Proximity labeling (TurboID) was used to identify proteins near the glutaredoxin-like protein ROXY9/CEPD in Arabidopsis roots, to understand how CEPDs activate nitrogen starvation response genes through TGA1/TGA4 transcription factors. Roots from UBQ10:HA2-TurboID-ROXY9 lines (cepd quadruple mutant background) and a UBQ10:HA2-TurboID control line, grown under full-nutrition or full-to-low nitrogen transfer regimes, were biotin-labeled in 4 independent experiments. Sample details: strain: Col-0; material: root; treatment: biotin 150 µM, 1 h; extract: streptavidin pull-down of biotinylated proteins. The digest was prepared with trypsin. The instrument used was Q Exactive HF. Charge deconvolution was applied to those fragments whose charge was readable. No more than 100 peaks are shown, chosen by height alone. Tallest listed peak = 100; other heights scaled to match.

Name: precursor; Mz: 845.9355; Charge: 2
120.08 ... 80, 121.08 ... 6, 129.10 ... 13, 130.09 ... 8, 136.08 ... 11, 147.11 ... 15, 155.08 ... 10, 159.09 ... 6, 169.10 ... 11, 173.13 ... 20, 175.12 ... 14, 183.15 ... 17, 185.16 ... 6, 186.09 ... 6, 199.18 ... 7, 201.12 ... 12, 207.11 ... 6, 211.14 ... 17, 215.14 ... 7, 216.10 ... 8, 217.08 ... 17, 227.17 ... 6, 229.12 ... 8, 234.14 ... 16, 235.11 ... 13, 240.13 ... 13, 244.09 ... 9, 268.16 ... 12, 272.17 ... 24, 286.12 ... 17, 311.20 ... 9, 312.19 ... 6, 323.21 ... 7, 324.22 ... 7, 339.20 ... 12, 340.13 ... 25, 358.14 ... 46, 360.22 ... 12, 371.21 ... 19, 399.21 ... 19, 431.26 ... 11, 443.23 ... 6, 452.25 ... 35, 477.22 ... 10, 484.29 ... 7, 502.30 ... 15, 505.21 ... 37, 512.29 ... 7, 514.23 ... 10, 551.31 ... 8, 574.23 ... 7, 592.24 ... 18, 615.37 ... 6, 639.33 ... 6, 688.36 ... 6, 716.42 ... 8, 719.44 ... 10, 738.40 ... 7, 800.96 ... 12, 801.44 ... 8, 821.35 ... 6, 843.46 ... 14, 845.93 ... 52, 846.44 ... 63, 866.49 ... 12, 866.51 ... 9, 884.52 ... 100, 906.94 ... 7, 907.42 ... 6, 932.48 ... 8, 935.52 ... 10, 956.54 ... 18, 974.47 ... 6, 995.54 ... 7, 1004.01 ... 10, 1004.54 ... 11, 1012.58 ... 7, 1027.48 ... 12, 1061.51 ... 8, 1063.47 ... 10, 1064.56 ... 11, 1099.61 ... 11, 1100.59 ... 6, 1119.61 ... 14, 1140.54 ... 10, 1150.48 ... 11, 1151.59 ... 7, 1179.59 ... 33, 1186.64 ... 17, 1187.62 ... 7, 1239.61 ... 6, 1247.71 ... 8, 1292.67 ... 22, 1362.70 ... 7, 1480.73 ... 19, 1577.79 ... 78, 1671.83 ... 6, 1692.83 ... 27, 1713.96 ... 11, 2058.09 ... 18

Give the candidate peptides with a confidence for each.
  LPGMIDEGDVLVFASK - strong

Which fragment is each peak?
147.11 (y1); 234.14 (y2); 452.25 (y4); 551.31 (y5); 935.52 (y9); 1064.56 (y10); 1179.59 (y11); 1292.67 (y12); 1480.73 (y14); 1577.79 (y15); 211.14 (b2); 268.16 (b3); 399.21 (b4); 512.29 (b5); 1027.48 (b10); 129.10 (y1-18); 130.09 (y1-17); 183.15 (a2); 371.21 (a4); 484.29 (a5); 286.12 (internal PGM); 360.22 (internal LVF); 514.23 (internal PGMID); 120.08 (immonium F); 121.08 (immonium F 13C)

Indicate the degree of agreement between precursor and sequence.
m/z calculated: 845.9397. Resulting error: -4.9 ppm.

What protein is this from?
DEAD-box ATP-dependent RNA helicase 24 (RH24, O22907), residues 467 to 482; number of other genes with the same peptide: 2.

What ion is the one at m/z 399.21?
Identity of m/z 399.21: b4 - the first 4 residues (LPGM), charge 1+.